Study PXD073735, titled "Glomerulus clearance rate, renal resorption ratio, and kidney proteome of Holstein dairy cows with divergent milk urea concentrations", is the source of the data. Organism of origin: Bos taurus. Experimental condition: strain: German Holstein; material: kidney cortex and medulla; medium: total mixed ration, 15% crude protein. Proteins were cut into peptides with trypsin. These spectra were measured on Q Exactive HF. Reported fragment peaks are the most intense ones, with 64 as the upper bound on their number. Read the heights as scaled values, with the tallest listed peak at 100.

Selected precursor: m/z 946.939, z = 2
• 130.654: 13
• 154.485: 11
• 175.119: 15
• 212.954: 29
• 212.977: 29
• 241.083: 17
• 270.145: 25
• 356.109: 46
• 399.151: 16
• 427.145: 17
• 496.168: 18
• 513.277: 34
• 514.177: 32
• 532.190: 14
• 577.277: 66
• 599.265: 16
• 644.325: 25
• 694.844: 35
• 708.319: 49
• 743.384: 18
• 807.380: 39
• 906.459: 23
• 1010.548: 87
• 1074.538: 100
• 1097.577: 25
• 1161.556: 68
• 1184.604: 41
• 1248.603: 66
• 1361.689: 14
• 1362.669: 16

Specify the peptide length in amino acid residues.
Its length is 18 residues.

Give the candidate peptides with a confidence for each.
EEDASLSSPAVVMPTM[Oxidation]GR
Confidence: very high
Also possible: none found

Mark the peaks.
1074.538 y10, 1010.548 y10-CH4SO, 1161.556 y11, 577.277 y5, 1248.603 y12, 708.319 y6, 356.109 b3-H2O, 1184.604 y12-CH4SO, 807.380 y7, 513.277 y5-CH4SO, 514.177 b5-H2O, 1097.577 y11-CH4SO, 906.459 y8, 743.384 y7-CH4SO, 427.145 b4-H2O, 241.083 b2-H2O, 175.119 y1, 532.190 b5, 1361.689 y13

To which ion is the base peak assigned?
The peak at m/z 1074.538 is the ion y10, which here means the last 10 residues (PAVVMPTMGR), charge 1+.

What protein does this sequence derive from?
Methylmalonate-semialdehyde/malonate-semialdehyde dehydrogenase [acylating], mitochondrial (ALDH6A1, Q07536), residues 520 to 537.

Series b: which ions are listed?
b5.

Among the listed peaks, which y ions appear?
y1, y5, y6, y7, y8, y10, y11, y12 and y13.